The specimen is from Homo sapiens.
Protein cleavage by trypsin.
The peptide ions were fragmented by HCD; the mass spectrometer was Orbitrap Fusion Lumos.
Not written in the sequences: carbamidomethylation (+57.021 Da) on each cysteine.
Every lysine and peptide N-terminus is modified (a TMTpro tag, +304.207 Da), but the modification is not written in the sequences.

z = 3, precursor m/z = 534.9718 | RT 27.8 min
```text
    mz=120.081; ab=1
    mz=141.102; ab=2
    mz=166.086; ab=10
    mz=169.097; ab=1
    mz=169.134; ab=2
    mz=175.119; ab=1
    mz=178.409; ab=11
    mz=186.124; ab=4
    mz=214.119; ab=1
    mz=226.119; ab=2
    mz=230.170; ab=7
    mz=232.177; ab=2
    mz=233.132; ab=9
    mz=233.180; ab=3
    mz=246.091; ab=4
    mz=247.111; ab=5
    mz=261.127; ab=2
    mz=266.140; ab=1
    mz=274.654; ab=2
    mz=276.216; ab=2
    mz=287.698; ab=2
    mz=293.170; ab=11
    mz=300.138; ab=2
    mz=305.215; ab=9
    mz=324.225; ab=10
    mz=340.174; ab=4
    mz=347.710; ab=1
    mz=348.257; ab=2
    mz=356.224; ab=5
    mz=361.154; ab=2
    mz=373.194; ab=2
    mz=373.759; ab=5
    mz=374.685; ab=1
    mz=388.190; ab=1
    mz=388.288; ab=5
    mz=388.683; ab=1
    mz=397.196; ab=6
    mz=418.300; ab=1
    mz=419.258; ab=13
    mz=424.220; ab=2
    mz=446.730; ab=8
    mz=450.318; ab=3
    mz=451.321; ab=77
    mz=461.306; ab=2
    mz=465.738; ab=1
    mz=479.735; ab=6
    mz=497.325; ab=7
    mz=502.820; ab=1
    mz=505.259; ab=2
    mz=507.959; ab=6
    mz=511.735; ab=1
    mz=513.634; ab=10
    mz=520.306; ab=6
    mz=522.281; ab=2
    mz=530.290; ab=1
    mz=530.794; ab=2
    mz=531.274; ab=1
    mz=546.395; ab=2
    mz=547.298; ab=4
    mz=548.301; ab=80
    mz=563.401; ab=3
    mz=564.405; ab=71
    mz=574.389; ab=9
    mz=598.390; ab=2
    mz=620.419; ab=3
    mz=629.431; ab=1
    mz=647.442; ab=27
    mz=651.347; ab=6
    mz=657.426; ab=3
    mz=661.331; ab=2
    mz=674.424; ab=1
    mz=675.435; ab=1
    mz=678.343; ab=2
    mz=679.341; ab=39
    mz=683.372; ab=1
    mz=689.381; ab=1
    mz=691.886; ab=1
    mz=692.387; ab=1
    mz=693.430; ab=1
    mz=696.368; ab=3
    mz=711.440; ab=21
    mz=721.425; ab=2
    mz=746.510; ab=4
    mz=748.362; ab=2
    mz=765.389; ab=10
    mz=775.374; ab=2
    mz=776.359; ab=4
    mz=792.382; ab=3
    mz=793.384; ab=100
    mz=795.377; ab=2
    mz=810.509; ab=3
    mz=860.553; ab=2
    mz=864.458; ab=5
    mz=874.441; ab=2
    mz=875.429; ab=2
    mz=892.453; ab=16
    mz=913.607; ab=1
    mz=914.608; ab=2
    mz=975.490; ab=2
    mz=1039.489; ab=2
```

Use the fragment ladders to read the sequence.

The precursor has m/z 534.9718 and charge 3+, which gives a neutral mass of 1601.894 Da.

Take water plus a proton (19.018) as the start and read the y series from the C-terminus:
y1 451.321: +432.303 = K(+304.21)
y2 564.405: +113.084 = L/I
y3 711.440: +147.035 = M(+15.99)
y4 810.509: +99.069 = V
What is left from the last y ion to MH+: 792.39 = a stretch of undetermined residues

b series, N-terminal residue first, counted from a proton (1.007):
b1 419.258: +418.251 = N with the terminal +304.21
b2 548.301: +129.043 = E
b3 679.341: +131.040 = M
b4 793.384: +114.043 = N
b5 892.453: +99.069 = V
b6 1039.489: +147.036 = M(+15.99)
From the last b ion up to MH+ less water: 545.40 = a gap that fits K(+304.21) + L/I (order open)

The match is NEMNVM(+15.99)LK (calculated mass 1601.877 Da). The masses do not tell L from I, so that choice is not read from the ladders.

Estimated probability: 0.90
Marked peaks: 186.124 [internal NV-CO] | 214.119 [internal NV] | 233.132 [internal M(+15.99)L-CO] | 246.091 [internal MN] | 247.111 [internal VM(+15.99)] | 261.127 [internal M(+15.99)L] | 305.215 [tag ion] | 324.225 [y3-CH4SO++] | 347.710 [y3-NH3++] | 356.224 [y3++] | 361.154 [internal NVM(+15.99)] | 419.258 [b1] | 451.321 [y1] | 513.634 [precursor-CH4SO+++] | 520.306 [a2] | 530.290 [b2-H2O] | 531.274 [b2-NH3] | 546.395 [y2-H2O] | 548.301 [b2] | 564.405 [y2] | 647.442 [y3-CH4SO] | 651.347 [a3] | 661.331 [b3-H2O] | 679.341 [b3] | 693.430 [y3-H2O] | 711.440 [y3] | 746.510 [y4-CH4SO] | 765.389 [a4] | 775.374 [b4-H2O] | 776.359 [b4-NH3] | 793.384 [b4] | 810.509 [y4] | 860.553 [y5-CH4SO] | 864.458 [a5] | 874.441 [b5-H2O] | 875.429 [b5-NH3] | 892.453 [b5] | 975.490 [b6-CH4SO] | 1039.489 [b6]